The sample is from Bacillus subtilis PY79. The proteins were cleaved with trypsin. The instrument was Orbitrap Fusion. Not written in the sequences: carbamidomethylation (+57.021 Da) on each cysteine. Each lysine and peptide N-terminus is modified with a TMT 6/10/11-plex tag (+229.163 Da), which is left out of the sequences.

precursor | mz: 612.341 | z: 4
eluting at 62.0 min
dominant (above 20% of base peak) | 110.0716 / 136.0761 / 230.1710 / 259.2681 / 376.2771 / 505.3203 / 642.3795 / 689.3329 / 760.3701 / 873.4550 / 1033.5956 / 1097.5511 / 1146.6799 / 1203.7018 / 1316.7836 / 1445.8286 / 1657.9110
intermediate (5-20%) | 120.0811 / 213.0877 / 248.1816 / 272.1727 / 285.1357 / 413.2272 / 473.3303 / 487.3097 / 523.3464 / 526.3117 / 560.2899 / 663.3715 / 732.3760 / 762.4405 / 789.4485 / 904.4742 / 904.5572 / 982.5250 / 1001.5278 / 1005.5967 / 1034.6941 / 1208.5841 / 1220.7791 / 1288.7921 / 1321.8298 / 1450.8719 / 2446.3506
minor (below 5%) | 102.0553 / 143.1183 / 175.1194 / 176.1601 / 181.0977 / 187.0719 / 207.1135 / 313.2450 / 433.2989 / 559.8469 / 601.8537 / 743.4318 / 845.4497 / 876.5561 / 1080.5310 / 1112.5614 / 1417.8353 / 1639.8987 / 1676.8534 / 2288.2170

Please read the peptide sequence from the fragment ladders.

Precursor m/z 612.341 at 4+ works out to 2445.335 Da neutral mass.

y ladder (C-terminus first), start = water + proton (19.018):
y1 376.2771: +357.2593 = K(+229.16)
y2 505.3203: +129.0432 = E
y3 642.3795: +137.0592 = H
y4 789.4485: +147.0690 = F
y5 904.4742: +115.0257 = D
y6 1001.5278: +97.0536 = P
Subtracting the last y ion from MH+: 1444.81 = a gap of unknown composition

The b-ion series, read from the N-terminus, with a start of 1.007 (one proton):
b? 904.5572: +903.5499 = a gap of unknown composition
b? 1033.5956: +129.0384 = E
b? 1146.6799: +113.0843 = L/I
b? 1203.7018: +57.0219 = G
b? 1316.7836: +113.0818 = L/I
b? 1445.8286: +129.0450 = E
b? 1657.9110: +212.0824 = a gap consistent with D + P

That gives <gap 903.5499>ELGLEPDFHEK; these steps do not settle the rest. L = Leu or Ile.

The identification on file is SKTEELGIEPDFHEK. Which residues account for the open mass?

(tmt)-SK(tmt)TE weighs 903.543, for the gap of 903.5499.
Its calculated mass is 2445.336 Da, and the precursor gives 2445.335.

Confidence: 0.99
Fragment ions: 102.0553 [imm. E]; 110.0716 [imm. H]; 120.0811 [imm. F]; 213.0877 [int. PD]; 230.1710 [intact tag]; 285.1357 [int. FH]; 376.2771 [y1]; 487.3097 [y2-H2O]; 505.3203 [y2]; 642.3795 [y3]; 789.4485 [y4]; 876.5561 [a4]; 904.4742 [y5]; 904.5572 [b4]; 1001.5278 [y6]; 1005.5967 [a5]; 1033.5956 [b5]; 1112.5614 [y7-H2O]; 1146.6799 [b6]; 1203.7018 [b7]; 1288.7921 [a8]; 1316.7836 [b8]; 1417.8353 [a9]; 1445.8286 [b9]; 1639.8987 [b11-H2O]; 1657.9110 [b11]; 2446.3506 [parent]